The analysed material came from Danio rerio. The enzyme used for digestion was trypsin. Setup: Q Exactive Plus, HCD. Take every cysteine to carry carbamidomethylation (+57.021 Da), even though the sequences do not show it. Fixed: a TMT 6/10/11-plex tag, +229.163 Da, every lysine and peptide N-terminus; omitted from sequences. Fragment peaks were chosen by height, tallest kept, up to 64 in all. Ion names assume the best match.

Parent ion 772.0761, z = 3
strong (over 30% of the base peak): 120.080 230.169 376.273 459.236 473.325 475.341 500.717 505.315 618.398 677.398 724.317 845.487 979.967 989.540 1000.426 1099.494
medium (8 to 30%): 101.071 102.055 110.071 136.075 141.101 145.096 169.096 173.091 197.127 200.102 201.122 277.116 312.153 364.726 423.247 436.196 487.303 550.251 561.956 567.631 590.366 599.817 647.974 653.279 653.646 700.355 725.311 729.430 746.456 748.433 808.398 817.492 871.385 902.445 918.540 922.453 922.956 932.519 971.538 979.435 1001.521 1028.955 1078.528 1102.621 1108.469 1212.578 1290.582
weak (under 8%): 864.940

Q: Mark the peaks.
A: 101.071 = Q immonium, 102.055 = E immonium, 120.080 = F immonium, 141.101 = internal PA-CO, 169.096 = internal PA, 200.102 = internal QA, 230.169 = intact tag, 277.116 = internal FE, 376.273 = y1, 423.247 = y6 2+, 475.341 = y2, 590.366 = y3, 653.279 = b4, 677.398 = y4, 724.317 = b5, 748.433 = y5, 845.487 = y6, 871.385 = b6, 902.445 = b7-H3PO4, 932.519 = y7, 989.540 = y8, 1000.426 = b7, 1001.521 = b8-H3PO4, 1099.494 = b8, 1102.621 = y9, 1212.578 = b9

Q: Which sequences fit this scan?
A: AS[Phospho]GQAFEVILGSPASDVK
ID confidence: near certain

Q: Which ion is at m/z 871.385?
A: m/z 871.385 represents b6, namely the first 6 residues (ASGQAF), charge 1+.

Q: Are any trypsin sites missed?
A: None present.

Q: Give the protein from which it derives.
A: Stathmin (stmn1a, Q1RLQ1), residues 16 to 33.